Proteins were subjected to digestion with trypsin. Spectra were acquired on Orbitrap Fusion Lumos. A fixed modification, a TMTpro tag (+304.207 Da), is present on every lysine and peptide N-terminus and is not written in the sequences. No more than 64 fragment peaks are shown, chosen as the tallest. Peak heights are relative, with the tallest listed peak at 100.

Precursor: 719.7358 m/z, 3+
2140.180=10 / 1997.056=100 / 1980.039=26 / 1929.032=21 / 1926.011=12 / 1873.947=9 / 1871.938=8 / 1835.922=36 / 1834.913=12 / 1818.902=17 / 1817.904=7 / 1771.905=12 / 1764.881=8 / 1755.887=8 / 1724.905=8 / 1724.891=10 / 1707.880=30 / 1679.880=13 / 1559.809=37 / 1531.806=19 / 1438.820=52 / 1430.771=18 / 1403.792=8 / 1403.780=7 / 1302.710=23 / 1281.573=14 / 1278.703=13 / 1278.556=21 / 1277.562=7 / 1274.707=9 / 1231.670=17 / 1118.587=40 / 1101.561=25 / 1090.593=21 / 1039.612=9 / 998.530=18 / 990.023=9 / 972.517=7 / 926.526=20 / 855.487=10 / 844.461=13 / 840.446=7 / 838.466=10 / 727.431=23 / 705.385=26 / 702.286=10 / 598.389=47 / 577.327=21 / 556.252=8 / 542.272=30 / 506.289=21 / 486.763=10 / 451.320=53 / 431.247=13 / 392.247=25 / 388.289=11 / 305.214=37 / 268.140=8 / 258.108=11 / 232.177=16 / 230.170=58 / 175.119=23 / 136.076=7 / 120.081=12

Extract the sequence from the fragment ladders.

The precursor appears at m/z 719.7358 with charge 3+; its neutral mass is 2156.186 Da.

Reading the y ions from the C-terminus, with water plus a proton (19.018) as the start:
y1 451.320: +432.302 = K(+304.21)
y2 598.389: +147.069 = F
y3 727.431: +129.042 = E
y4 855.487: +128.056 = Q
y5 926.526: +71.039 = A
y6 1039.612: +113.086 = L/I
From the final y ion to the whole peptide (MH+): 1117.58 = a gap (residues unknown)

From the N-terminus, the b series, with one proton (1.007) as its origin:
b1 392.247: +391.240 = S with the terminal +304.21
b2 506.289: +114.042 = N
b3 577.327: +71.038 = A
b4 705.385: +128.058 = Q
b? 1118.587: +413.202 = a gap (residues unknown)
b? 1231.670: +113.083 = L/I
b? 1302.710: +71.040 = A
b? 1430.771: +128.061 = Q
b? 1559.809: +129.038 = E
Gap between the last b ion and the whole peptide (MH+, less water): 579.37 = a gap, perhaps F + K(+304.21)

These steps get as far as SNAQ{413.202}LAQEFK, leaving the gaps open. L stands for leucine or isoleucine, which have the same mass.

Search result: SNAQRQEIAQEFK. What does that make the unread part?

RQE accounts for the 413.202 gap (calc. 413.202).
Whole peptide: calculated 2156.184 Da, measured 2156.186.

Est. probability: 0.99
Peak annotations: 120.081 F immonium, 305.214 cleaved tag, 392.247 b1, 431.247 b5++, 451.320 y1, 486.763 b6-NH3++, 506.289 b2, 542.272 int(QRQE), 577.327 b3, 598.389 y2, 705.385 b4, 727.431 y3, 838.466 y4-NH3, 844.461 b5-NH3, 855.487 y4, 926.526 y5, 972.517 b6-NH3, 1039.612 y6, 1090.593 a7, 1101.561 b7-NH3, 1118.587 b7, 1231.670 b8, 1274.707 a9, 1278.703 y8-H2O, 1302.710 b9, 1430.771 b10, 1531.806 a11, 1559.809 b11